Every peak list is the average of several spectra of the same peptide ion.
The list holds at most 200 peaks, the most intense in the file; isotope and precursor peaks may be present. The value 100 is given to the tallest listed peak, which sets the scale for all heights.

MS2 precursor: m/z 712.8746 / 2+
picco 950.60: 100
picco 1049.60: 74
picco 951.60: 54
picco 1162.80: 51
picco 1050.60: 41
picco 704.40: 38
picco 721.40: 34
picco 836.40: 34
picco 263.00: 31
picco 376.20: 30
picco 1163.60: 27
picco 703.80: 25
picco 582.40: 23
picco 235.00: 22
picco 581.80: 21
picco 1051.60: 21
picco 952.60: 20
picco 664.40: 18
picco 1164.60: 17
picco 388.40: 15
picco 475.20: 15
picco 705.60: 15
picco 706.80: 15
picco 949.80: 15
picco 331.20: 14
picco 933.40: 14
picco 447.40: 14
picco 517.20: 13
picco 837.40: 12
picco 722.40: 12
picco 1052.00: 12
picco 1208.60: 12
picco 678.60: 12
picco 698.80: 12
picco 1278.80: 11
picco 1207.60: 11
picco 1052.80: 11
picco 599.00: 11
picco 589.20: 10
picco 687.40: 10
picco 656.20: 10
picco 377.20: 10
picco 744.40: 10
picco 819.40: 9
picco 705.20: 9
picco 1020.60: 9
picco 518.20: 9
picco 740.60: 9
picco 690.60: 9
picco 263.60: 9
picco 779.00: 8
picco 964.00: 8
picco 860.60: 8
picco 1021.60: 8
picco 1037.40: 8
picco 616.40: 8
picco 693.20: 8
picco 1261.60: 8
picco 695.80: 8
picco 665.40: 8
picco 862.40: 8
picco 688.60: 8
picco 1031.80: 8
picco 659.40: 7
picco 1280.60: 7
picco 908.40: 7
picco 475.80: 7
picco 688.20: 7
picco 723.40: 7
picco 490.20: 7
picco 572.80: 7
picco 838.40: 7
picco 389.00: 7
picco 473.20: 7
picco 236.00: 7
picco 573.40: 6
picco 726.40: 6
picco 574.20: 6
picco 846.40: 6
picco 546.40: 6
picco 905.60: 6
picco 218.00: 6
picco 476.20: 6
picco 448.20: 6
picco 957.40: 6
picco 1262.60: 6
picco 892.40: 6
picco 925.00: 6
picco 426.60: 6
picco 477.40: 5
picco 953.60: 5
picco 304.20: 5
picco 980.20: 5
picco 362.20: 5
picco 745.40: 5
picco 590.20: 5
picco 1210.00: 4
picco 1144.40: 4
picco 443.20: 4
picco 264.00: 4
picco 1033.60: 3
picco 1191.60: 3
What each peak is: 218.00 y_2, 235.00 a_2, 263.00 b_2, 331.20 y_3, 376.20 b_3, 377.20 b_3 isotope, 388.40 y_4, 447.40 a_4, 475.20 b_4, 475.80 y_9++, 517.20 y_5, 581.80 y_11++, 589.20 b_5, 590.20 b_5 isotope, 664.40 y_6, 665.40 y_6 isotope, 687.40 b_6-NH3, 703.80 prec-H2O++, 721.40 y_7, 722.40 y_7 isotope, 744.40 b_7-NH3, 745.40 b_7-NH3 isotope, 819.40 y_8-NH3, 836.40 y_8, 837.40 y_8 isotope, 908.40 b_8, 933.40 y_9-NH3, 950.60 y_9, 951.60 y_9 isotope, 1020.60 b_9-NH3, 1037.40 b_9, 1049.60 y_10, 1050.60 y_10 isotope, 1162.80 y_11, 1207.60 b_11, 1261.60 b_12-NH3, 1262.60 b_12-NH3 isotope, 1278.80 b_12
Plausible peptides:
- VYIVNDGFEGLAK	0.99
Elemental formula: C66H101N15O20; Residues whose order the peaks leave open: V1-Y2

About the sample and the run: The analysed material came from Danio rerio. Precursors were fragmented using CID. Low-resolution MS/MS; allow 0.5 m/z on fragment masses.